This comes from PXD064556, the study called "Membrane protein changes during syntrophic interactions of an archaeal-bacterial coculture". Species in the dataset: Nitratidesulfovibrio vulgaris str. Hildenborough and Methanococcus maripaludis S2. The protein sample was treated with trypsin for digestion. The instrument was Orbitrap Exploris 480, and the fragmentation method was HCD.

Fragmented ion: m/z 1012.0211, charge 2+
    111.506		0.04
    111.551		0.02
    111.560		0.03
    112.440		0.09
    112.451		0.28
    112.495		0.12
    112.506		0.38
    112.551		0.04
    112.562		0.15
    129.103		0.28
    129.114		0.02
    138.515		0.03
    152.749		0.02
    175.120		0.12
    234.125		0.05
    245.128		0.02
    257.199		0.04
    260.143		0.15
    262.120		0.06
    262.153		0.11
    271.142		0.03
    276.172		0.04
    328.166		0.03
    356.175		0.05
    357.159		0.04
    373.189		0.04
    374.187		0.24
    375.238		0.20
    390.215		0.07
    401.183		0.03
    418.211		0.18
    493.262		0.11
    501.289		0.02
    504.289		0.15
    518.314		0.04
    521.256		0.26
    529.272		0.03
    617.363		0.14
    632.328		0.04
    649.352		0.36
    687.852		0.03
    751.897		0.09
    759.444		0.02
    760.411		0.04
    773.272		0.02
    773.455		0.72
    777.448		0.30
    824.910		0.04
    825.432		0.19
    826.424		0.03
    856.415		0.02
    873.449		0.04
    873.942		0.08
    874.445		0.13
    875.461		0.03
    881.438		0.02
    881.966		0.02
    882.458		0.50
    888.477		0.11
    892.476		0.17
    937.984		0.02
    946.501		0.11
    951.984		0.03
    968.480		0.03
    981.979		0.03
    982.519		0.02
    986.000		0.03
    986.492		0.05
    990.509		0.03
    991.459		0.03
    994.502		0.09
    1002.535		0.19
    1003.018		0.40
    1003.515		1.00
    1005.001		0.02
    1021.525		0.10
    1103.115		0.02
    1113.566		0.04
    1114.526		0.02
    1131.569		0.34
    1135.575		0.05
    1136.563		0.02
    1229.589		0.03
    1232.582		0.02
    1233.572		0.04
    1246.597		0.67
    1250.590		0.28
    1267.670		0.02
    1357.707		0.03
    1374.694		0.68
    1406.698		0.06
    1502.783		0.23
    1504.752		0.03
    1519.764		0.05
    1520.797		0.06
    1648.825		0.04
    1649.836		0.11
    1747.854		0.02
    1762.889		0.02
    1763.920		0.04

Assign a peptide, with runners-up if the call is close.
MKNFKKDENDGVIEISR 0.99

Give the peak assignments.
[(129.11, "Imm-R"), (175.12, "y(1)"), (234.13, "internal-NF-CO"), (245.13, "y(2)-NH3"), (257.20, "internal-KK"), (260.14, "b(2)"), (262.12, "internal-NF"), (262.15, "y(2)"), (276.17, "internal-FK"), (356.18, "b(3)-H2O"), (357.16, "b(3)-NH3"), (374.19, "b(3)"), (375.24, "y(3)"), (390.22, "internal-KNF"), (493.26, "a(4)"), (518.31, "internal-KNFK"), (521.26, "b(4)"), (617.36, "y(5)"), (632.33, "b(5)-NH3"), (649.35, "b(5)"), (687.85, "y(12)++"), (751.90, "y(13)++"), (759.44, "b(6)-H2O"), (773.46, "y(7)"), (777.45, "b(6)"), (824.91, "b(14)++"), (825.43, "y(14)++"), (873.45, "y(15)-H2O++"), (873.94, "y(15)-NH3++"), (874.45, "y(15)-NH3++ isotope"), (882.46, "y(15)++"), (888.48, "y(8)"), (892.48, "b(7)"), (937.98, "y(16)-NH3++"), (946.50, "y(16)++"), (1002.54, "y(9)"), (1003.02, "parent-H2O++"), (1003.52, "parent-NH3++"), (1021.53, "b(8)"), (1113.57, "y(10)-H2O"), (1131.57, "y(10)"), (1135.58, "b(9)"), (1232.58, "b(10)-H2O"), (1233.57, "b(10)-NH3"), (1246.60, "y(11)"), (1250.59, "b(10)"), (1374.69, "y(12)"), (1502.78, "y(13)"), (1519.76, "b(13)"), (1648.83, "b(14)"), (1763.92, "y(15)")]

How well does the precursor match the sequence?
m/z (calc) = 1012.0175; error = +3.6 ppm.